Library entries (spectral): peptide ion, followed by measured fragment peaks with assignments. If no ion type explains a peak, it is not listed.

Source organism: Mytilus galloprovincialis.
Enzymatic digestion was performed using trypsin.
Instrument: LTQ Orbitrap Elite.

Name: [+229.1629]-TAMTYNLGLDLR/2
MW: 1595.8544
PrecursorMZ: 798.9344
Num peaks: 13
136.076 20 immonium Y
175.119 41 y1
230.170 80 intact tag
271.177 15 y2-NH3
286.140 9 internal GLD
288.203 100 y2
303.223 11 a1
331.218 23 b1
402.255 25 b2
533.296 21 b3
634.344 27 b4
911.453 19 b6
1081.551 6 b8
Confidence: 99%